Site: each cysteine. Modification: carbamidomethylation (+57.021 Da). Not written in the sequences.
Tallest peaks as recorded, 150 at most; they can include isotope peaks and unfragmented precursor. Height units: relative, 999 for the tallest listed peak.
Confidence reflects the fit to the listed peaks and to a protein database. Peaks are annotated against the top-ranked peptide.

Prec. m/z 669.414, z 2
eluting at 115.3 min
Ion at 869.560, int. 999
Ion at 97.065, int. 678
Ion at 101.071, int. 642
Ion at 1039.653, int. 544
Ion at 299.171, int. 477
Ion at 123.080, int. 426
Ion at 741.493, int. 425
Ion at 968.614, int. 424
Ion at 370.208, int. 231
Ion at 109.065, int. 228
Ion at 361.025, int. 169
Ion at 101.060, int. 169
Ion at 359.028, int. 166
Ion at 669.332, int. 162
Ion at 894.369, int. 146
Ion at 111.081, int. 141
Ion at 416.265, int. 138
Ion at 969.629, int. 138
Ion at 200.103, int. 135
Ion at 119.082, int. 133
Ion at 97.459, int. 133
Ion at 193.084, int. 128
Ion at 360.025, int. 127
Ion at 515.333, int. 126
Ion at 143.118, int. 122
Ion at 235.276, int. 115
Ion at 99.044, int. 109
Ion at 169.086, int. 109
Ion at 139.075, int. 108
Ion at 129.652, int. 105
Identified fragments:
101.071 → imm Q
143.118 → a2
200.103 → internal AQ
299.171 → b3
370.208 → b4
416.265 → y4
515.333 → y5
741.493 → y7
869.560 → y8
968.614 → y9
1039.653 → y10
Interpretation: VAQAVQLLVAVAR (firm, 99%)
Modified residues: none; Chemical formula: C60H108N18O16; Calculated mass: 1336.8191 Da; Bonds covered: 6 of 12; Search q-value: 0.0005; Source protein: Uncharacterized protein (CHLRE_17g700250v5, A0A2K3CNV8); Location: 290-302; Organism: Chlamydomonas reinhardtii; Observed mass: 1336.813 Da; Order not shown by the fragments: V1-Q3, A10-R13

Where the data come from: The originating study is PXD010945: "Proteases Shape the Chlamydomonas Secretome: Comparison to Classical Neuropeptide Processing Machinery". Sample: Chlamydomonas reinhardtii. The peptides result from digestion with trypsin. Instrument = Orbitrap Fusion.